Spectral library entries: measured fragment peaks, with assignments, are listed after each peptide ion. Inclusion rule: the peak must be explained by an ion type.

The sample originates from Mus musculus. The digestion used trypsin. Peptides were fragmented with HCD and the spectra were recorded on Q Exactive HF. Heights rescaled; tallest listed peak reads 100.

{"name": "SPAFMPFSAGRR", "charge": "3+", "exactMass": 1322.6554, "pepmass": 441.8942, "mz_values": [112.087, 120.081, 141.102, 157.097, 158.092, 169.097, 175.119, 185.092, 191.118, 217.134, 219.113, 245.129, 256.129, 316.166, 395.720, 529.285, 546.312, 570.293, 676.354, 693.381, 773.406, 790.432], "intensity_values": [3, 100, 10, 20, 6, 8, 23, 14, 14, 5, 9, 5, 6, 4, 10, 3, 4, 6, 3, 3, 8, 8], "label": ["imm R-NH3", "imm F", "int PA-CO", "a2", "y1-NH3", "int PA", "y1", "b2", "int AF-CO", "int PF-CO", "int AF", "int PF", "b3", "int PAF", "y7^2+", "y5-NH3", "y5", "y10^2+", "y6-NH3", "y6", "y7-NH3", "y7"]}
Certainty: very high, 99%